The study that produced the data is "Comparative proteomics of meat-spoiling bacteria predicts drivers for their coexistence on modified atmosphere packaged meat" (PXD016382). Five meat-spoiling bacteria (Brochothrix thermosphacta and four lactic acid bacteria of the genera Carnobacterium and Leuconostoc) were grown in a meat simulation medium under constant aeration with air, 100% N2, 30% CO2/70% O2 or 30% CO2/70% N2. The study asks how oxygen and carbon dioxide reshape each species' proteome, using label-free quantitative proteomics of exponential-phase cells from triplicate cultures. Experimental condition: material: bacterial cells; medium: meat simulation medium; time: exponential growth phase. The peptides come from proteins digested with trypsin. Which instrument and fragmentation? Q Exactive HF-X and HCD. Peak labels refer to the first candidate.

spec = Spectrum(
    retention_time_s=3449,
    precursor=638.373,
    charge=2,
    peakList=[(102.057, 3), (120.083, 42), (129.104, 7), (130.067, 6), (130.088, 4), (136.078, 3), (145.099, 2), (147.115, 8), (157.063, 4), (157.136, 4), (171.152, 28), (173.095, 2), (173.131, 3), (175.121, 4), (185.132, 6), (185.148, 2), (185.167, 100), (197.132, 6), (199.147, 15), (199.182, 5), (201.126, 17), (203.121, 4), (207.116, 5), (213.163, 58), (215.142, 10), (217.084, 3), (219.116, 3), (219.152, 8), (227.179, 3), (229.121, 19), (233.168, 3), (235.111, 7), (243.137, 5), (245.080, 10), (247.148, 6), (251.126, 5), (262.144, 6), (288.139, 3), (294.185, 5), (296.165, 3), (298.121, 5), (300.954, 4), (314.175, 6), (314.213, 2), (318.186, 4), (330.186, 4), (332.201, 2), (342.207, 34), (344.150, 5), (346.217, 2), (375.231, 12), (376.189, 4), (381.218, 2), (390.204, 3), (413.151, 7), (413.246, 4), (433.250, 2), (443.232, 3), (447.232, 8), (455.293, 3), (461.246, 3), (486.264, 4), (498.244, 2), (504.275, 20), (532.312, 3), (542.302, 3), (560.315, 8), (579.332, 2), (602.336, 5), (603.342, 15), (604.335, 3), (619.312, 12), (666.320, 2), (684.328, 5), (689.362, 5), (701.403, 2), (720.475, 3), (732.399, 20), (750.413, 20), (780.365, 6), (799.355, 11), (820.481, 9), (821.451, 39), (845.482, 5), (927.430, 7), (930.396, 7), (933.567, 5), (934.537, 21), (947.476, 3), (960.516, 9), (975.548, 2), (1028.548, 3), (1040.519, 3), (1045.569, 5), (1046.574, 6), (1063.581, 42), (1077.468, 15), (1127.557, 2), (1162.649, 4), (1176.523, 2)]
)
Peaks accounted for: {"y1 +K": 147.115, "y2 +D": 262.144, "y3 +I": 375.231, "y4 +E": 504.275, "y5 +V": 603.342, "y6 +F": 750.413, "y7 +A": 821.451, "y8 +I": 934.537, "y9 +E": 1063.581, "y10 +V": 1162.649, "b2 +LV": 213.163, "b3 +E": 342.207, "b4 +I": 455.293, "y1-H2O": 129.104, "y1-NH3": 130.088, "y4-H2O": 486.264, "y6-H2O": 732.399, "y9-H2O": 1045.569, "a2": 185.167, "a3": 314.213, "internal IA-CO": 157.136, "internal IA": 185.132, "internal VE-CO": 201.126, "internal EI-CO": 215.142, "internal AF": 219.116, "internal FV-CO": 219.152, "internal VE": 229.121, "internal EI": 243.137, "internal FV": 247.148, "internal EIA-H2O": 296.165, "internal EIA": 314.175, "internal AFV": 318.186, "internal IAF": 332.201, "internal FVE": 376.189, "internal VEIA": 413.246, "internal AFVE": 447.232, "internal EIAF": 461.246, "E immonium": 102.057, "F immonium": 120.083, "y9-H2O iso1": 1046.574}
Top hit: LVEIAFVEIDK
Confidence: 0.99
Modifications: none
Elemental formula: C60H98N12O18
Matched intensity: 66%
Bond coverage: 10 of 10
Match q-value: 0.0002
Measured neutral mass: 1274.731 Da
Apparently also in the isolation window: DEVLGAILQYR (2+), giving y1 175.121, b2 245.080, b3 344.150, y4 579.332, y7 820.481, y8 933.567